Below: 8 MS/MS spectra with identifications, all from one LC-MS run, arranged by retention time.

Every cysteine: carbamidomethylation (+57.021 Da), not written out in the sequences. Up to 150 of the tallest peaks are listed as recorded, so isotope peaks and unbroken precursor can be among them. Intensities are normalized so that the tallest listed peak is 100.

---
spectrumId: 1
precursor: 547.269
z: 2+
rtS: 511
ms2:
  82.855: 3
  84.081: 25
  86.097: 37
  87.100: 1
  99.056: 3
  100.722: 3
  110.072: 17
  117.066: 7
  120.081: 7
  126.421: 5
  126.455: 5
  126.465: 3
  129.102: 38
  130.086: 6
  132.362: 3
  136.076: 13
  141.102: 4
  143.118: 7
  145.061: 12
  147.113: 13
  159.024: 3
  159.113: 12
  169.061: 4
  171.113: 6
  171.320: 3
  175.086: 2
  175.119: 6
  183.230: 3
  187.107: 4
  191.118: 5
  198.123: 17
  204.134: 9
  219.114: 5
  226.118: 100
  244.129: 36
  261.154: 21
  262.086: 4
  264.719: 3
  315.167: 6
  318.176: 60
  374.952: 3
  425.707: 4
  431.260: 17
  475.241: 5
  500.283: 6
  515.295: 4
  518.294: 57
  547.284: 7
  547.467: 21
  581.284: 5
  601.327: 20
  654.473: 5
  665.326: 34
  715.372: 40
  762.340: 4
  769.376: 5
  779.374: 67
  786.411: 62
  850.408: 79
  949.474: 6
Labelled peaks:
- 147.113: y1
- 204.134: y2
- 261.154: y3
- 318.176: y4
- 431.260: y5
- 518.294: y6
- 665.326: y7
- 779.374: y8
- 850.408: y9
- 425.707: y9++
- 949.474: y10
- 475.241: y10++
- 145.061: b2
- 244.129: b3
- 315.167: b4
- 129.102: y1-H2O
- 130.086: y1-NH3
- 187.107: y2-NH3
- 500.283: y6-H2O
- 601.327: y7-CH4SO
- 715.372: y8-CH4SO
- 762.340: y8-NH3
- 786.411: y9-CH4SO
- 226.118: b3-H2O
- 117.066: a2
- 143.118: int VA-CO
- 171.113: int VA
- 262.086: int NM[Oxidation]
- 84.081: imm(K-NH3)
- 86.097: imm(L/I)
- 87.100: imm(L/I) isotope
Match: GSVANM[Oxidation]SLGGGK
Chance of being right: 99%
Alternatives: -
Bond coverage: 10 of 11
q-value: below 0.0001
Order taken from the database: G1-S2

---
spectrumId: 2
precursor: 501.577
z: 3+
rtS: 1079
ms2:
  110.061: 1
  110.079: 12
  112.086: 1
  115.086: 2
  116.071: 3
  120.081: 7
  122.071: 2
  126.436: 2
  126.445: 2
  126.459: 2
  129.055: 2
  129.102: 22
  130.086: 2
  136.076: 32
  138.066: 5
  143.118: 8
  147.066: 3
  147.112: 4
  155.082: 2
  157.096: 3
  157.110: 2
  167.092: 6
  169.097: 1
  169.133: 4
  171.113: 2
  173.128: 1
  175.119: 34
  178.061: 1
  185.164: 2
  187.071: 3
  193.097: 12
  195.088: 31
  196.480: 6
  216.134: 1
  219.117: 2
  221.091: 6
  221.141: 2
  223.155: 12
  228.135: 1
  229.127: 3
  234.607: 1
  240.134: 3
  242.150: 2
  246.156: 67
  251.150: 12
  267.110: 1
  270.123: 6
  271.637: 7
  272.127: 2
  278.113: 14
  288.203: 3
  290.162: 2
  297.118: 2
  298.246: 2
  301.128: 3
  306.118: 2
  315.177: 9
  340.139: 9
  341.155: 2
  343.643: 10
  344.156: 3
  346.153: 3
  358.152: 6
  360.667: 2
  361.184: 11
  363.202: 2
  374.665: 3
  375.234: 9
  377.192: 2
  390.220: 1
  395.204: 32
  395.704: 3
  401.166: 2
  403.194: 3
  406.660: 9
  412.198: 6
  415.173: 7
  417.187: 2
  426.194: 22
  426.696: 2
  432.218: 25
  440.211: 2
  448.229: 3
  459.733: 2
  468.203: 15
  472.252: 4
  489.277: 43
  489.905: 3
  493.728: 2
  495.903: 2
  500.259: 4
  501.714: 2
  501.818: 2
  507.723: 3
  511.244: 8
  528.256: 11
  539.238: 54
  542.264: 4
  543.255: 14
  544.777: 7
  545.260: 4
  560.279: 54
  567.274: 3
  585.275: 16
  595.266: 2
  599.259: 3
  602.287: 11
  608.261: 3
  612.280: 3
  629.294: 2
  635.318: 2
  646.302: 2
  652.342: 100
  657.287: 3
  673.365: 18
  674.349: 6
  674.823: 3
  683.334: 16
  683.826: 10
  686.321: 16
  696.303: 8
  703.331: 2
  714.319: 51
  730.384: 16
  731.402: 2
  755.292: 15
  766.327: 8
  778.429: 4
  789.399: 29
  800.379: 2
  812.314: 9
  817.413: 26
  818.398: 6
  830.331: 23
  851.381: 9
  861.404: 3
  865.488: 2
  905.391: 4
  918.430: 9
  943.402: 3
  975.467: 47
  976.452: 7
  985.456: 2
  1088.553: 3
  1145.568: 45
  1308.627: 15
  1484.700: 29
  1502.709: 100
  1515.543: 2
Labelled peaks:
- 175.119: y1
- 288.203: y2
- 375.234: y3
- 489.277: y4
- 652.342: y5
- 789.399: y6
- 395.204: y6++
- 918.430: y7
- 975.467: y8
- 1088.553: y9
- 544.777: y9++
- 1145.568: y10
- 1308.627: y11
- 683.334: y12++
- 195.088: b2
- 358.152: b3
- 415.173: b4
- 528.256: b5
- 585.275: b6
- 714.319: b7
- 851.381: b8
- 426.194: b8++
- 507.723: b9++
- 608.261: b11++
- 157.110: y1-H2O
- 472.252: y4-NH3
- 635.318: y5-NH3
- 646.302: y11-NH3++
- 674.823: y12-NH3++
- 340.139: b3-H2O
- 567.274: b6-H2O
- 696.303: b7-H2O
- 417.187: b8-H2O++
- 599.259: b11-H2O++
- 167.092: a2
- 500.259: a5
- 686.321: a7
- 495.903: p-NH3+++
- 1502.709: p
- 143.118: int GL-CO
- 171.113: int GL
- 187.071: int GE
- 193.097: int GY-CO
- 221.091: int GY
- 228.135: int GLG
- 267.110: int EH
- 278.113: int YN
- 301.128: int HY
- 112.086: imm(R-NH3)
- 136.076: imm(Y)
- 395.704: y6++ isotope
- 426.696: b8++ isotope
Match: HGYGLGEHYNSLR
Chance of being right: 99%
Alternatives: -
Bond coverage: 12 of 12
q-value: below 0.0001
Order taken from the database: none
Probable co-eluting peptide: HIGCAM[Oxidation]SGLQADAR (3+, m/z 501.57): y2 246.156, b2 251.150, y3 361.184, y4 432.218, b4 468.203, b5 539.238, y5 560.279, y6 673.365, y7 730.384, y8 817.413, b8 830.331

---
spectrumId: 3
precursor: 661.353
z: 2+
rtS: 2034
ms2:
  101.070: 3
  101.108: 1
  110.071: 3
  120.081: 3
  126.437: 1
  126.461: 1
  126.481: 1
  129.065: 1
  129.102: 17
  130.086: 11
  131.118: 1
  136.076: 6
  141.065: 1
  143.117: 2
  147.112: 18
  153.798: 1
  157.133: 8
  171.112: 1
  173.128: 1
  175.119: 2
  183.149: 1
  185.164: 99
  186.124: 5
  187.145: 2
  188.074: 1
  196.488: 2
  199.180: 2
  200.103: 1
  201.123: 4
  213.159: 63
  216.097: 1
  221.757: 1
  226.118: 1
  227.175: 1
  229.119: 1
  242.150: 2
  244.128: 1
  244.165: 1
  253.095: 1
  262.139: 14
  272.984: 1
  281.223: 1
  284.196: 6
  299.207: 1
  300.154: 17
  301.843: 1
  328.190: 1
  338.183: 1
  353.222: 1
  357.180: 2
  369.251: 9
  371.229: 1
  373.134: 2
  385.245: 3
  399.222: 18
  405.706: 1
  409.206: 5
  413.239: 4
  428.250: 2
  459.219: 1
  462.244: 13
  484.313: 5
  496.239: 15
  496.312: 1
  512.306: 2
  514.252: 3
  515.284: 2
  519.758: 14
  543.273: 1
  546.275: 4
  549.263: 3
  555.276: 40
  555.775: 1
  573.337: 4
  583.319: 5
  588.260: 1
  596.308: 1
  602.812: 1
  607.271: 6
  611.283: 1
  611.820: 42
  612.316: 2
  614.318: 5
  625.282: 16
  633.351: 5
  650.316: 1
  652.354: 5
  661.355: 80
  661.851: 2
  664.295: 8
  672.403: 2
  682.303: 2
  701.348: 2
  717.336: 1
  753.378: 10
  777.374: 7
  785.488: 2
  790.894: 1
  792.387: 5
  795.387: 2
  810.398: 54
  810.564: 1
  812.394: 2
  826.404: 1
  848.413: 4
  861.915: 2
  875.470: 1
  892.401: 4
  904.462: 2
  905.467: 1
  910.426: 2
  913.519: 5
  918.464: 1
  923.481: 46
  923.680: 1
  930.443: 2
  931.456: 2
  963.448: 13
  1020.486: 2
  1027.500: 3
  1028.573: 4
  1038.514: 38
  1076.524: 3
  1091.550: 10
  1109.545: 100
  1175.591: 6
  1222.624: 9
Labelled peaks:
- 147.112: y1
- 262.139: y2
- 409.206: y3
- 496.239: y4
- 625.282: y5
- 753.378: y6
- 810.398: y7
- 405.706: y7++
- 923.481: y8
- 462.244: y8++
- 1038.514: y9
- 519.758: y9++
- 1109.545: y10
- 555.276: y10++
- 1222.624: y11
- 611.820: y11++
- 213.159: b2
- 284.196: b3
- 399.222: b4
- 512.306: b5
- 1175.591: b11
- 129.102: y1-H2O
- 130.086: y1-NH3
- 244.128: y2-H2O
- 607.271: y5-H2O
- 792.387: y7-H2O
- 546.275: y10-H2O++
- 602.812: y11-H2O++
- 185.164: a2
- 371.229: a4
- 484.313: a5
- 661.355: p++
- 143.117: int LG-CO
- 171.112: int LG
- 186.124: int GK
- 201.123: int DL-CO
- 229.119: int DL
- 299.207: int LGK
- 300.154: int LAD
- 413.239: int LADL
- 428.250: int LGKE
- 101.108: imm(K)
- 120.081: imm(F)
- 555.775: y10++ isotope
- 612.316: y11++ isotope
- 661.851: p++ isotope
Match: VLADLGKESFDK
Chance of being right: 99%
Alternatives: -
Bond coverage: 11 of 11
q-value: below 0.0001
Order taken from the database: none
Probable co-eluting peptide: VGHDQLVGEVIR (2+, m/z 661.36): y1 175.119, y5 573.337, y6 672.403, y7 785.488, y9 1028.573

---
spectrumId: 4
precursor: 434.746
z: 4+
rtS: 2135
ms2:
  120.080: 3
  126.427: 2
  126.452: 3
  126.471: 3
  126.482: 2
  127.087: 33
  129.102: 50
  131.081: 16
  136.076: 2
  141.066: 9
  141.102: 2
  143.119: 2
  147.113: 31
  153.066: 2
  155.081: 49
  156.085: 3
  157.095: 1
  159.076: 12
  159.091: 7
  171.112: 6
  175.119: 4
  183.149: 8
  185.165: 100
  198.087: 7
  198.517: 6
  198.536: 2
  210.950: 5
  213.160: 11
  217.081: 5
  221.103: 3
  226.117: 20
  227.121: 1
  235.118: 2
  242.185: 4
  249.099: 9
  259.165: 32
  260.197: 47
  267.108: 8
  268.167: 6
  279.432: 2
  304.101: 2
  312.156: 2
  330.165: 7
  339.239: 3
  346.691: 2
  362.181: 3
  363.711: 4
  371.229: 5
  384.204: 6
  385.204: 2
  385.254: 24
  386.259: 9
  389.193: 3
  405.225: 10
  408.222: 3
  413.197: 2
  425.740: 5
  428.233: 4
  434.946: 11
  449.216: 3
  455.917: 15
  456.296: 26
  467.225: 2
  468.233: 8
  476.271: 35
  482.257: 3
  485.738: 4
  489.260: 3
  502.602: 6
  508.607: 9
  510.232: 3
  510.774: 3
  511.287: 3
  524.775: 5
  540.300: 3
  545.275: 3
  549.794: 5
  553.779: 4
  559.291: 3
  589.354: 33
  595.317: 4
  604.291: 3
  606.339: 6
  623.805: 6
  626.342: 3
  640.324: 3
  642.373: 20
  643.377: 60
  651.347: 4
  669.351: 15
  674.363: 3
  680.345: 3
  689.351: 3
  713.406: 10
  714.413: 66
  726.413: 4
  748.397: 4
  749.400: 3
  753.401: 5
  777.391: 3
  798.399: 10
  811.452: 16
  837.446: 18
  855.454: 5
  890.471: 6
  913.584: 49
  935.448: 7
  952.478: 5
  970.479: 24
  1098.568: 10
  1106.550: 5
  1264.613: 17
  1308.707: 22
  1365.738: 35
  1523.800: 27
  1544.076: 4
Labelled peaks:
- 147.113: y1
- 260.197: y2
- 476.271: y4
- 589.354: y5
- 726.413: y6
- 363.711: y6++
- 855.454: y7
- 428.233: y7++
- 970.479: y8
- 485.738: y8++
- 1098.568: y9
- 549.794: y9++
- 606.339: y10++
- 1308.707: y11
- 1365.738: y12
- 455.917: y12+++
- 1523.800: y14
- 508.607: y14+++
- 213.160: b2
- 371.229: b4
- 674.363: b13++
- 129.102: y1-H2O
- 837.446: y7-H2O
- 952.478: y8-H2O
- 753.401: y14-H2O++
- 185.165: a2
- 242.185: a3
- 268.167: int GPL
- 312.156: int LSE-H2O
- 330.165: int LSE
- 339.239: int PLK
- 467.225: int EHLS
- 510.232: int KDEH
Match: VIGTGPLKDEHLSELK
Chance of being right: 99%
Alternatives: -
Bond coverage: 13 of 15
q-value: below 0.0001
Order taken from the database: V1-I2, G3-T4

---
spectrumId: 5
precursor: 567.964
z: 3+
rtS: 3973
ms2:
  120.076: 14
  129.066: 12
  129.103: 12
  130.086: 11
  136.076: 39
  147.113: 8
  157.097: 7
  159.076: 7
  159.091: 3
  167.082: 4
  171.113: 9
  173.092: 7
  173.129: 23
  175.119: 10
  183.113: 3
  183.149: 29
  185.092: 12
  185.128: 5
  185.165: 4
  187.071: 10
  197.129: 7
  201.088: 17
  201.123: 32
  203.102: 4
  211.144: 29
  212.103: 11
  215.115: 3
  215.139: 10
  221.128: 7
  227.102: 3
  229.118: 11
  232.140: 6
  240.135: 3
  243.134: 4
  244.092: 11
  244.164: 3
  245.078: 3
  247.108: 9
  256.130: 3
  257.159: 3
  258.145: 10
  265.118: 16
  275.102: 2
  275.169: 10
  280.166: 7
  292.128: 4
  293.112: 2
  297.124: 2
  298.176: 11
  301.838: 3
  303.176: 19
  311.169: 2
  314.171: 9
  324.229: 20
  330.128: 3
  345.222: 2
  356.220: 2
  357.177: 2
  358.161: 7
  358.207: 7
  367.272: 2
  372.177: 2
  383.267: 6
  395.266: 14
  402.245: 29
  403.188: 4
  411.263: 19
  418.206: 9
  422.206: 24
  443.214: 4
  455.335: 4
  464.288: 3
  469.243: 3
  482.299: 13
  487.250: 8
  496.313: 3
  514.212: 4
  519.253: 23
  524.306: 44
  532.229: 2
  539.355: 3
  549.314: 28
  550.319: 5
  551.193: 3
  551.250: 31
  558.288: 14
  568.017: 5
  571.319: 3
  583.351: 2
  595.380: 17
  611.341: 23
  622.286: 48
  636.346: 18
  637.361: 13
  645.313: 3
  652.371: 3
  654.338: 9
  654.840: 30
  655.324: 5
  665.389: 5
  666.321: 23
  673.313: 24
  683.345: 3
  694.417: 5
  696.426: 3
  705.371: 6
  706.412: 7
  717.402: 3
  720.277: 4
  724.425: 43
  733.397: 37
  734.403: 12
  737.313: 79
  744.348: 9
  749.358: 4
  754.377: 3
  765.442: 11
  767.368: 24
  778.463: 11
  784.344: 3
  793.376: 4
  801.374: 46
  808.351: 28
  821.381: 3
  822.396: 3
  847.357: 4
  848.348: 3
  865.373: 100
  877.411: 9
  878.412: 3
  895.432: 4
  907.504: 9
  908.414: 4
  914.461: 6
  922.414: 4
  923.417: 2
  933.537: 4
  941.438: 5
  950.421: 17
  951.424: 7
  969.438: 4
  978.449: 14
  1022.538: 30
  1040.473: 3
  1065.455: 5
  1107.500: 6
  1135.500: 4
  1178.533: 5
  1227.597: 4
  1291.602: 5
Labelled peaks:
- 147.113: y1
- 275.169: y2
- 422.206: y3
- 551.250: y4
- 622.286: y5
- 737.313: y6
- 808.351: y7
- 865.373: y8
- 978.449: y9
- 1107.500: y10
- 1178.533: y11
- 201.123: b2
- 298.176: b3
- 411.263: b4
- 595.380: b6
- 724.425: b7
- 129.103: y1-H2O
- 130.086: y1-NH3
- 257.159: y2-H2O
- 258.145: y2-NH3
- 358.207: y3-CH4SO
- 487.250: y4-CH4SO
- 558.288: y5-CH4SO
- 673.313: y6-CH4SO
- 744.348: y7-CH4SO
- 801.374: y8-CH4SO
- 847.357: y8-H2O
- 848.348: y8-NH3
- 914.461: y9-CH4SO
- 183.113: b2-H2O
- 280.166: b3-H2O
- 706.412: b7-H2O
- 173.129: a2
- 383.267: a4
- 696.426: a7
- 244.092: int GAD
- 314.171: int LAE
- 324.229: int PIL
- 357.177: int IGAD
- 395.266: int PILA
- 524.306: int PILAE
Match: ISPILAEIGADAEM[Oxidation]QK
Chance of being right: 99%
Alternatives: -
Bond coverage: 14 of 15
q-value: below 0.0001
Order taken from the database: I1-S2
Probable co-eluting peptide: TTAEELYQTFTDAGR (3+, m/z 568.27): y1 175.119, b2 203.102, y2 232.140, y3 303.176, y4 418.206, y5 519.253, b6 645.313, y6 666.321, y7 767.368, y8 895.432

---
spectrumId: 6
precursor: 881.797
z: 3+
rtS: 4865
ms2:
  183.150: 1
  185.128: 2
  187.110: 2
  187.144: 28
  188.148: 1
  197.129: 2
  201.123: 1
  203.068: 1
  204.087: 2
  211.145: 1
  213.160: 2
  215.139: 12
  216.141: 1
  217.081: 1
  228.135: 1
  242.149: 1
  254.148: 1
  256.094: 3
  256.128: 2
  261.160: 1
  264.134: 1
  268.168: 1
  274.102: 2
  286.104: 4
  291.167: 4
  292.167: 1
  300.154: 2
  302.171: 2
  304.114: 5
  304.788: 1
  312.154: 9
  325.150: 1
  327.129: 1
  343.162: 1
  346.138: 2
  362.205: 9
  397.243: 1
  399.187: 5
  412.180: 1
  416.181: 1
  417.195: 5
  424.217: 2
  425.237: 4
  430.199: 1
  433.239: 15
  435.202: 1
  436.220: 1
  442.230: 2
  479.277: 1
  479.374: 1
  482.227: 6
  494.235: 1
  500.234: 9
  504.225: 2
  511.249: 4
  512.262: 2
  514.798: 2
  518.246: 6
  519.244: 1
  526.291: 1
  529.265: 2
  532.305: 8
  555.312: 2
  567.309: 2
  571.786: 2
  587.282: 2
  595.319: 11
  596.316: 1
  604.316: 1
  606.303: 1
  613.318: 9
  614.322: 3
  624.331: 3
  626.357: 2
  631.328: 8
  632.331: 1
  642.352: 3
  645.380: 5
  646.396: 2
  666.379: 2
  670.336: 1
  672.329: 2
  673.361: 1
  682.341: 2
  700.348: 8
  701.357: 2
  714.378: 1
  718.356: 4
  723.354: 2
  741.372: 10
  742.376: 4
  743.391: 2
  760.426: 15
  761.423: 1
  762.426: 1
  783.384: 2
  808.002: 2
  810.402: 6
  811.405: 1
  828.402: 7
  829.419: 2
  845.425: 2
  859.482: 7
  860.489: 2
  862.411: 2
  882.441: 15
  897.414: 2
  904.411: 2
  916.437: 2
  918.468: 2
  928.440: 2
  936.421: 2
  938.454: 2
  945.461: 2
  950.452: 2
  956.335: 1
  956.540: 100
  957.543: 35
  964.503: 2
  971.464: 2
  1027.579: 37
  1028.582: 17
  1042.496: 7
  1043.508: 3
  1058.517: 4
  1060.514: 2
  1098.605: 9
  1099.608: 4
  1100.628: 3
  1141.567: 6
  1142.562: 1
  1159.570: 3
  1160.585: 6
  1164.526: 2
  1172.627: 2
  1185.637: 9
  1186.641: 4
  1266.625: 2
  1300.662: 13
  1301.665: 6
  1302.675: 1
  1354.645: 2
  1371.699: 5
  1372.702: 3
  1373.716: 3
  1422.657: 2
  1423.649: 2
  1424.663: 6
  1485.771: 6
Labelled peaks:
- 291.167: y3
- 362.205: y4
- 433.239: y5
- 532.305: y6
- 645.380: y7
- 760.426: y8
- 859.482: y9
- 956.540: y10
- 1027.579: y11
- 1098.605: y12
- 1185.637: y13
- 1300.662: y14
- 1371.699: y15
- 215.139: b2
- 302.171: b3
- 417.195: b4
- 518.246: b5
- 631.328: b6
- 718.356: b7
- 1060.514: b11
- 1159.570: b12
- 743.391: y8-NH3
- 197.129: b2-H2O
- 399.187: b4-H2O
- 500.234: b5-H2O
- 613.318: b6-H2O
- 700.348: b7-H2O
- 1042.496: b11-H2O
- 1141.567: b12-H2O
- 187.144: a2
- 185.128: int LA
- 201.123: int IS
- 203.068: int SD
- 213.160: int VL
- 217.081: int DT
- 242.149: int VAA
- 256.094: int ADS-H2O
- 256.128: int PGT
- 274.102: int ADS
- 286.104: int SDT-H2O
- 300.154: int LAD
- 304.114: int SDT
- 312.154: int PVD
- 343.162: int SPGT
- 425.237: int PVDI
- 442.230: int PGTSV
- 555.312: int PGTSVL
- 188.148: a2 isotope
- 216.141: b2 isotope
- 614.322: b6-H2O isotope
- 632.331: b6 isotope
- 701.357: b7-H2O isotope
- 761.423: y8 isotope
- 860.489: y9 isotope
- 957.543: y10 isotope
- 1028.582: y11 isotope
- 1043.508: b11-H2O isotope
- 1099.608: y12 isotope
- 1142.562: b12-H2O isotope
- 1186.641: y13 isotope
- 1301.665: y14 isotope
- 1302.675: y14 2nd isotope
- 1372.702: y15 isotope
- 1373.716: y15 2nd isotope
Match: TISDTISPGTSVLADSAAPVDIVAAGSK
Chance of being right: 99%
Alternatives: -
Bond coverage: 21 of 27
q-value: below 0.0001
Order taken from the database: T1-I2, P8-S11, G26-K28

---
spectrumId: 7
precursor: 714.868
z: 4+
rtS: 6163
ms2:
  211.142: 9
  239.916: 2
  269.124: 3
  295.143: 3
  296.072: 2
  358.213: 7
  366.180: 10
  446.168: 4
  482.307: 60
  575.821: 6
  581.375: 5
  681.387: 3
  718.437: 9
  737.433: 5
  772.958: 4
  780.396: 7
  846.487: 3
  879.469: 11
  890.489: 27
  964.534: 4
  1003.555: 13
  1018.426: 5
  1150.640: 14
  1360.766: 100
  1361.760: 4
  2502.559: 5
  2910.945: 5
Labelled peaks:
- 482.307: y4
- 581.375: y5
- 718.437: y6
- 890.489: y8
- 1003.555: y9
- 1150.640: y10
- 575.821: y10++
- 1360.766: y12
- 737.433: y13++
- 772.958: y14++
- 846.487: y15++
- 446.168: b4
- 1018.426: b10
- 295.143: int FF
- 358.213: int PLF
- 366.180: int FFA
- 1361.760: y12 isotope
Match: IDGCTGQGTQFFALPLFLGDHVPPLR
Chance of being right: 90%
Alternatives: -
Bond coverage: 12 of 25
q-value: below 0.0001
Order taken from the database: I1-C4, T5-Q10, P15-L16, G19-D20, P23-R26

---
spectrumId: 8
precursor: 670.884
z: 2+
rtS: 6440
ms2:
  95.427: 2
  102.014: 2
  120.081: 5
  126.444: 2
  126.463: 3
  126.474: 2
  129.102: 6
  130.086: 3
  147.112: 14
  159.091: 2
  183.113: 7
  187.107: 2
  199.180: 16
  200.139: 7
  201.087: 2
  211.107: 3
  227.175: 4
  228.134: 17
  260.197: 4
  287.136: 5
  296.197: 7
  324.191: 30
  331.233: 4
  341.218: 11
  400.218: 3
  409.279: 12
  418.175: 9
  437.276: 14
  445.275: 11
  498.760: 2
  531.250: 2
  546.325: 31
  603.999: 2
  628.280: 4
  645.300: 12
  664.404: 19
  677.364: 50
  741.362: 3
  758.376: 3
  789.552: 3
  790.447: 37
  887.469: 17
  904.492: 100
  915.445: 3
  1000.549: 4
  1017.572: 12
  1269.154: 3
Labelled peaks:
- 147.112: y1
- 260.197: y2
- 331.233: y3
- 445.275: y4
- 546.325: y5
- 677.364: y6
- 790.447: y7
- 904.492: y8
- 1017.572: y9
- 211.107: b2
- 324.191: b3
- 437.276: b4
- 664.404: b6
- 129.102: y1-H2O
- 130.086: y1-NH3
- 887.469: y8-NH3
- 1000.549: y9-NH3
- 183.113: a2
- 296.197: a3
- 409.279: a4
- 199.180: int LI-CO
- 200.139: int IN-CO
- 227.175: int LI
- 228.134: int IN
- 287.136: int TNA
- 341.218: int LIN
- 400.218: int TNAI
- 418.175: int MTNA
Match: [Gln->pyro-Glu]-QVLINLMTNAIK
Chance of being right: 99%
Alternatives: -
Bond coverage: 10 of 11
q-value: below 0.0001
Order taken from the database: Q1-V2

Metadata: This sample is of Sordaria macrospora origin. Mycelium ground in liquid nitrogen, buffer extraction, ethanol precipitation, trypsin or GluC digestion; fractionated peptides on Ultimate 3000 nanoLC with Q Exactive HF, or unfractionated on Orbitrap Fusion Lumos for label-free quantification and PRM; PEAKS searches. Experimental condition: strain: R19027 (wild type); genotype: wild type; genome: PRJNA391581; material: mycelium; time: 7 days; medium: BMM liquid medium; method: trypsin digestion, pH 8. Protease: trypsin.